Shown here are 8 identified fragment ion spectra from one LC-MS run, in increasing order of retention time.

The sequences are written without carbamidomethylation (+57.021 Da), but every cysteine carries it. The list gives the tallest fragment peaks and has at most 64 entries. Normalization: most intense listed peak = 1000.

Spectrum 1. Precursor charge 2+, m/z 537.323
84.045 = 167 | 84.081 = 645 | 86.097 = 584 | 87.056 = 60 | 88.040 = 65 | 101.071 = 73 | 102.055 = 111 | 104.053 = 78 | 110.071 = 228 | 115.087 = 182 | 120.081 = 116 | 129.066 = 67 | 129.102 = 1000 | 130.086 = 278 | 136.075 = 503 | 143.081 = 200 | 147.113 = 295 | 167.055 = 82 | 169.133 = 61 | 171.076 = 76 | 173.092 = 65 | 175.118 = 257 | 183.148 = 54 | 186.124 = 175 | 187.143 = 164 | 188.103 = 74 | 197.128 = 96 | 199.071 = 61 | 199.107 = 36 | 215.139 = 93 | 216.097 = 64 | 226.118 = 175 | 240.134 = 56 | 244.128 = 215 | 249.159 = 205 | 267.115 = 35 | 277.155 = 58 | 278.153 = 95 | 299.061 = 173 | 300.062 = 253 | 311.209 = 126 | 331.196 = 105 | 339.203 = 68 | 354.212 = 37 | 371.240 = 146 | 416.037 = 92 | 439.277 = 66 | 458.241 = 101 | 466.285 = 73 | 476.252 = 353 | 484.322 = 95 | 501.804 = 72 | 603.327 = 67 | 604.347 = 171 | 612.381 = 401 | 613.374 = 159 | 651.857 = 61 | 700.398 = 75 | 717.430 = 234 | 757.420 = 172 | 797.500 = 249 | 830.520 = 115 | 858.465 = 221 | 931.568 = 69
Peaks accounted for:
  147.113 y1 +K
  278.153 y2 +M
  476.252 y4 +PT
  604.347 y5 +K
  717.430 y6 +L
  830.520 y7 +L
  931.568 y8 +T
  466.285 y8^2+
  501.804 y9^2+ +A
  143.081 b2 +AA
  244.128 b3 +T
  129.102 y1-18
  130.086 y1-17
  458.241 y4-18
  226.118 b3-18
  339.203 b4-18
  115.087 a2
  84.081 imm(K-17)
  86.097 imm(L/I)
  104.053 imm(M)
Peptide: AATLLKPTMK - very strong, 99%
Molecular formula: C48H88N12O13S
Calculated mass: 1072.6315 Da
Source protein: Peroxisomal bifunctional enzyme (MEDL_8554, A0A8S3QAR5)
Protein positions: 358-367
Residues the ladder does not order: P7-T8

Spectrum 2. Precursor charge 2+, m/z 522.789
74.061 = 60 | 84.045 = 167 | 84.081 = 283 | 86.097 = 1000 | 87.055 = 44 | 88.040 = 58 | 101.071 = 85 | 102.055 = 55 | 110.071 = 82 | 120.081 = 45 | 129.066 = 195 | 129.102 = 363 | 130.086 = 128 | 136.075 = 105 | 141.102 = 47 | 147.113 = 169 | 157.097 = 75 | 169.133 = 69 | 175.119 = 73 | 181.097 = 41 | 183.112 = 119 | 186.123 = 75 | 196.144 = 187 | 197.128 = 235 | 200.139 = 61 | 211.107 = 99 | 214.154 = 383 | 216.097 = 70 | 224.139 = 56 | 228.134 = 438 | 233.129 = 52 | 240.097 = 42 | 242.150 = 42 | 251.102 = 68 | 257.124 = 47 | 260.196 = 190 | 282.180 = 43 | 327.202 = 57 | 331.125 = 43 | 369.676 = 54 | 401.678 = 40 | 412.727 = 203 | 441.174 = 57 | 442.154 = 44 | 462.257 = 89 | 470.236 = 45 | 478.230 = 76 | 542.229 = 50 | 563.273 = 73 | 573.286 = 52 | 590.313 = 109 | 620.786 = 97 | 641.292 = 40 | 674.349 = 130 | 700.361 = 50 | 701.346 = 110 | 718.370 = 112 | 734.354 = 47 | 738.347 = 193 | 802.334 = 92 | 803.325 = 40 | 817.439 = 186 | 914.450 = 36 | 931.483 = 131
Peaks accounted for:
  147.113 y1 +K
  260.196 y2 +I
  462.257 y4 +SD
  590.313 y5 +Q
  718.370 y6 +Q
  817.439 y7 +V
  931.483 y8 +N
  228.134 b2 +IN
  327.202 b3 +V
  129.102 y1-18
  130.086 y1-17
  573.286 y5-17
  700.361 y6-18
  701.346 y6-17
  914.450 y8-17
  211.107 b2-17
  200.139 a2
  331.125 int QSD
  470.236 int NVQQ
  84.045 imm(Q-17)
  84.081 imm(K-17)
  86.097 imm(L/I)
  87.055 imm(N)
  88.040 imm(D)
  101.071 imm(Q)
Peptide: INVQQSDIK - very strong, 99%
Molecular formula: C44H77N13O16
Calculated mass: 1043.5611 Da
Residues the ladder does not order: S6-D7

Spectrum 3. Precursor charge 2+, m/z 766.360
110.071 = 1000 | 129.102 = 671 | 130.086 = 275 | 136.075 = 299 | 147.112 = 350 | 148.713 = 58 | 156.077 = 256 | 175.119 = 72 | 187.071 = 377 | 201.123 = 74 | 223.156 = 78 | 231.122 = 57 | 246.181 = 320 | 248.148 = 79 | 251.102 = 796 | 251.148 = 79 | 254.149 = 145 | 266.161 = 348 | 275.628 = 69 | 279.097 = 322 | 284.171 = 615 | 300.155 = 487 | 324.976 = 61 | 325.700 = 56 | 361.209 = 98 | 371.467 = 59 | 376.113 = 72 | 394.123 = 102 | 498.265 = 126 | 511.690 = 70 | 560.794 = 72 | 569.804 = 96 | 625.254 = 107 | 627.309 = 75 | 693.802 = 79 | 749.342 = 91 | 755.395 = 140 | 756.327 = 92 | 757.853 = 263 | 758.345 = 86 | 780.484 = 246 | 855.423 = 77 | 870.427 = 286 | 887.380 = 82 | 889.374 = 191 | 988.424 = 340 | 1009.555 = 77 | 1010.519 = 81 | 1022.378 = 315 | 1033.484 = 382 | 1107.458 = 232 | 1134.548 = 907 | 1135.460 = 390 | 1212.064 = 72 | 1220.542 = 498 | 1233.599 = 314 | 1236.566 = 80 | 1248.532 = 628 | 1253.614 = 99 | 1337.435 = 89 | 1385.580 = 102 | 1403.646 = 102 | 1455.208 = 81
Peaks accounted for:
  147.112 y1 +K
  284.171 y2 +H
  780.484 y6
  1009.555 y8 +ND
  569.804 y9^2+ +E
  1253.614 y10 +D
  627.309 y10^2+
  279.097 b2 +DY
  394.123 b3 +D
  1022.378 b8
  511.690 b8^2+
  1135.460 b9 +I
  1248.532 b10 +I
  129.102 y1-18
  130.086 y1-17
  266.161 y2-18
  560.794 y9-18^2+
  376.113 b3-18
  251.102 a2
  757.853 precursor-17^2+
  223.156 int IH-28
  251.148 int IH
  110.071 imm(H)
  136.075 imm(Y)
Peptide: DYDENDNRIIHK - very strong, 99%
Molecular formula: C64H98N20O24
Calculated mass: 1530.7063 Da
Source protein: PDPR (MEDL_41293, A0A8S3T426)
Protein positions: 488-499
Residues the ladder does not order: D1-Y2, N5-D6, N7-R8

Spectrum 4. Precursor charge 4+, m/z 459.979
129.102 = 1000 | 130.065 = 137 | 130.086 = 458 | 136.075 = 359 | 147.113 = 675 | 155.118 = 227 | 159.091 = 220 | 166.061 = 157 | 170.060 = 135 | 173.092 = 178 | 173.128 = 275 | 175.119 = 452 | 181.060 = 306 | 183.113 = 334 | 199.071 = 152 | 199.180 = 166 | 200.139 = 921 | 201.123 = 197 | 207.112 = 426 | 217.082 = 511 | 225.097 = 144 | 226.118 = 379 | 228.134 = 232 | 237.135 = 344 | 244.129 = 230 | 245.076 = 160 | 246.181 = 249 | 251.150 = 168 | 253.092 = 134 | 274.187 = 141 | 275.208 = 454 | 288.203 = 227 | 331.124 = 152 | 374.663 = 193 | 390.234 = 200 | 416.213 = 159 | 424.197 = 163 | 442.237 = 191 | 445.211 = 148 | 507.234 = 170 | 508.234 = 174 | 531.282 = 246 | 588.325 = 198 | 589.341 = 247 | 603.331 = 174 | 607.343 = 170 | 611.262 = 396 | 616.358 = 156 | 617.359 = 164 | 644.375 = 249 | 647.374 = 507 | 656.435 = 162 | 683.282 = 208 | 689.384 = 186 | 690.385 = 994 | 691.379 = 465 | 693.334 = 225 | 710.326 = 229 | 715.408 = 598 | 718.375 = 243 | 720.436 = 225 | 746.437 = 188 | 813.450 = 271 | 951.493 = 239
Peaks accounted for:
  147.113 y1 +K
  275.208 y2 +K
  390.234 y3 +D
  647.374 y6 +SGI
  746.437 y7 +V
  245.076 b2 +DE
  129.102 y1-18
  130.086 y1-17
  217.082 a2
Peptide: DEVHMNLDHVSGIDKK - strong, 90%
Molecular formula: C77H125N23O27S
Calculated mass: 1835.8836 Da
Source protein: lysophospholipase (MEDL_19568, A0A8S3REG6)
Protein positions: 192-207
Residues the ladder does not order: D1-E2, V3-H9, S11-I13

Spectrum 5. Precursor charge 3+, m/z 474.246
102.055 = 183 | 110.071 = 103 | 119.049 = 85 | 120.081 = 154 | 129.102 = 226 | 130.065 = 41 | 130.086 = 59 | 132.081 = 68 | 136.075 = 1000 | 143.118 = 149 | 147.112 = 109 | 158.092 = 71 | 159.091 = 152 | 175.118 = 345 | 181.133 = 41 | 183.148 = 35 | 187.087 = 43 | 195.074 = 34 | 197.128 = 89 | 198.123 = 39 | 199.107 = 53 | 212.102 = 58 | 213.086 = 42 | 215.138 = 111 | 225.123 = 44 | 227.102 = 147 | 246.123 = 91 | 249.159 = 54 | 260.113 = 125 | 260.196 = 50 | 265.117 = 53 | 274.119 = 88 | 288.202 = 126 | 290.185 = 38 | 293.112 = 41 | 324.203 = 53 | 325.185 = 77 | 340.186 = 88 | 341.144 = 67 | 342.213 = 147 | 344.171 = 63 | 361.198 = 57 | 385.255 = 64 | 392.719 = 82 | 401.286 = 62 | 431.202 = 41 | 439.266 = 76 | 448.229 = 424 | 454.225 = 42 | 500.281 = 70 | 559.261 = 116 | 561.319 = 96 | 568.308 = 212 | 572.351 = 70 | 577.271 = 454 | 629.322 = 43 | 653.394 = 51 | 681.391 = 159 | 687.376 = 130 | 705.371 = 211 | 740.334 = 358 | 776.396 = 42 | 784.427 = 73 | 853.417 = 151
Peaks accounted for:
  175.118 y1 +R
  361.198 y2 +W
  448.229 y3 +S
  577.271 y4 +E
  740.334 y5 +Y
  853.417 y6 +L
  342.213 b3 +KVN
  439.266 b4 +P
  568.308 b5 +E
  681.391 b6 +L
  158.092 y1-17
  344.171 y2-17
  431.202 y3-17
  559.261 y4-18
  324.203 b3-18
  325.185 b3-17
  653.394 a6
  199.107 int PE-28
  212.102 int NP
  227.102 int PE
  246.123 int SW-28
  265.117 int YE-28
  274.119 int SW
  293.112 int YE
  340.186 int PEL
  341.144 int NPE
  102.055 imm(E)
  136.075 imm(Y)
  159.091 imm(W)
Peptide: KVNPELYESWR - very strong, 99%
Molecular formula: C65H97N17O19
Calculated mass: 1419.7147 Da
Source protein: ABCC9 (MEDL_63828, A0A8S3VBW3)
Protein positions: 909-919
Residues the ladder does not order: K1-N3

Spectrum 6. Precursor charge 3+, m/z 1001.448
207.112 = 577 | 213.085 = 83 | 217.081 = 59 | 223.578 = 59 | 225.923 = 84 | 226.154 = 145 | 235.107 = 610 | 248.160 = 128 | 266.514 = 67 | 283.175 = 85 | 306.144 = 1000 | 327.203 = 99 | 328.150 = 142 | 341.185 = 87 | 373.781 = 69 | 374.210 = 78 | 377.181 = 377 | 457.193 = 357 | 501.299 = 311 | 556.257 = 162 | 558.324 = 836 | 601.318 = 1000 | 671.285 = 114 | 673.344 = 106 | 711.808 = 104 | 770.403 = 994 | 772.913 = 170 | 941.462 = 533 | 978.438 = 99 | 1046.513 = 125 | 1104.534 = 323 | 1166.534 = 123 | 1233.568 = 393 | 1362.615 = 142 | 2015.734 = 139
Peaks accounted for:
  248.160 y2 +TK
  501.299 y5 +PGV
  558.324 y6 +G
  673.344 y7 +D
  770.403 y8 +P
  941.462 y10 +GN
  1104.534 y11 +Y
  1233.568 y12 +E
  1362.615 y13 +E
  235.107 b2 +AY
  306.144 b3 +A
  377.181 b4 +A
  207.112 a2
  213.085 int PD
  217.081 int TD
Peptide: AYAALTDEETM[Oxidation]KNWEEYGNPDGPGVTK - strong, 90%
Molecular formula: C130H192N32O48S
Calculated mass: 3001.3287 Da
Source protein: SEC63 (MEDL_59990, A0A8S3V030)
Protein positions: 149-175
Residues the ladder does not order: A1-Y2, L5-W14, G18-N19, P23-V25, T26-K27

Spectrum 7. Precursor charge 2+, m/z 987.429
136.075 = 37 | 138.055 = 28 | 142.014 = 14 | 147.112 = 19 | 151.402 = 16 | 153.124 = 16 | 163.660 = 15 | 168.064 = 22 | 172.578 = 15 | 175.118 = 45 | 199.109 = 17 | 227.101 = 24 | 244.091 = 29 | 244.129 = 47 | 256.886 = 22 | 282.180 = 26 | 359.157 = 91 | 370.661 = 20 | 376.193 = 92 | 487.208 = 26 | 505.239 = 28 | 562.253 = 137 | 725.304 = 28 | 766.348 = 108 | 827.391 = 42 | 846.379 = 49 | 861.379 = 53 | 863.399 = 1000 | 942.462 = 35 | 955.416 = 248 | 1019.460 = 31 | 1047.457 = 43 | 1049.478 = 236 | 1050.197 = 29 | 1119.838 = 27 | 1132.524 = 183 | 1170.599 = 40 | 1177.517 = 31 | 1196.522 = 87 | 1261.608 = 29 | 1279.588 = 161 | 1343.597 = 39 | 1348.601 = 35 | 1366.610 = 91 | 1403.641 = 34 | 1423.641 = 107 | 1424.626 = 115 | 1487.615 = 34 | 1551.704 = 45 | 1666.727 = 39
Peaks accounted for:
  175.118 y1 +R
  376.193 y3 +NS
  505.239 y4 +E
  562.253 y5 +G
  766.348 y7 +GF
  863.399 y8 +P
  1049.478 y9 +W
  1196.522 y10 +M[Oxidation]
  1343.597 y11 +F
  1487.615 y13 +GS
  244.129 b2 +KD
  359.157 b3 +D
  487.208 b4 +Q
  846.379 y8-17
  1279.588 y11-64
  1366.610 y12-64
  1423.641 y13-64
  1551.704 y14-64
  1666.727 y15-64
  227.101 b2-17
  1047.457 b9-64
  1348.601 b12-64
  244.091 int DQ
Peptide: KDDQGSFM[Oxidation]WPGFGENSR - very strong, 99%
Molecular formula: C85H120N24O29S
Calculated mass: 1972.8374 Da
Source protein: phosphoenolpyruvate carboxykinase (GTP) (MEDL_62346, A0A8S3VAP4)
Protein positions: 554-570
Residues the ladder does not order: K1-D2, G5-S6, G11-F12, N15-S16

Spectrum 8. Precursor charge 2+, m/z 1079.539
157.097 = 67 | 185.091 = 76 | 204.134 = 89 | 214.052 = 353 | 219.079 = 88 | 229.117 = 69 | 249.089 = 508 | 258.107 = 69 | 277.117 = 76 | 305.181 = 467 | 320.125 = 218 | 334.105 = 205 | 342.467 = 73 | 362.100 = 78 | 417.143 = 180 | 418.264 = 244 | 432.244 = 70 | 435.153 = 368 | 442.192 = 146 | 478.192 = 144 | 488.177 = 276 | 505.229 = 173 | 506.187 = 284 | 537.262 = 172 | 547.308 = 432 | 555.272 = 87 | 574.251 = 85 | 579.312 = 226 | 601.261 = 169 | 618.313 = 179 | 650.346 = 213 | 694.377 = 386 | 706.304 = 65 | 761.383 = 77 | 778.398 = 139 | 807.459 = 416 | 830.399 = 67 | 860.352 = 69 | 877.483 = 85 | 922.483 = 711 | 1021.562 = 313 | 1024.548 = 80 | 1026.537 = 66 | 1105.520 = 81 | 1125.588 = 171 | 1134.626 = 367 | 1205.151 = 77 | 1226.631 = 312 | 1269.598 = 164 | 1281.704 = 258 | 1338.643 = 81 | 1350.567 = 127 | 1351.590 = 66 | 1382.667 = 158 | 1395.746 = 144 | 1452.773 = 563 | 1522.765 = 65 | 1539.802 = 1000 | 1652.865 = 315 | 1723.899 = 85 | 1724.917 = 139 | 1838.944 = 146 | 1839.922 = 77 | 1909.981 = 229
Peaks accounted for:
  305.181 y3 +SAK
  418.264 y4 +I
  547.308 y5 +E
  694.377 y6 +F
  807.459 y7 +L
  922.483 y8 +D
  1021.562 y9 +V
  1134.626 y10 +L
  1281.704 y11 +F
  1395.746 y12 +N
  1452.773 y13 +G
  1539.802 y14 +S
  1652.865 y15 +L
  1723.899 y16 +A
  1838.944 y17 +D
  1909.981 y18 +A
  249.089 b2 +TM[Oxidation]
  320.125 b3 +A
  435.153 b4 +D
  506.187 b5 +A
  706.304 b7 +LS
  1522.765 y14-17
  185.091 b2-64
  417.143 b4-18
  442.192 b5-64
  488.177 b5-18
  555.272 b6-64
  601.261 b6-18
  860.352 b9-17
  478.192 a5
  219.079 int M[Oxidation]A
  229.117 int DL
  258.107 int ADA
  277.117 int FE
  334.105 int M[Oxidation]AD
  505.229 int DLFE
Peptide: TM[Oxidation]ADALSGNFLVDLFEISAK - very strong, 99%
Molecular formula: C96H152N22O32S
Calculated mass: 2157.0664 Da
Source protein: long-chain-fatty-acid--CoA ligase (MEDL_19201, A0A8S3R9D1)
Protein positions: 48-67
Residues the ladder does not order: T1-M2, S18-K20

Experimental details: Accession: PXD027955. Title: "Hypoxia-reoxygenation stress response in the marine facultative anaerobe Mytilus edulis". Sampled organism(s): Mytilus edulis. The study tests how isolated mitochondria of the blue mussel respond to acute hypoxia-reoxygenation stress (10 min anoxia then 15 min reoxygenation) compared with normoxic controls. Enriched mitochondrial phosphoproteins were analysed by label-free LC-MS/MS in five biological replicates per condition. Experimental condition: material: digestive gland mitochondria; extract: phosphoprotein enrichment; treatment: hypoxia-reoxygenation (10 min anoxia, 15 min reoxygenation). The proteins were cleaved with trypsin. MS/MS acquired on Q Exactive.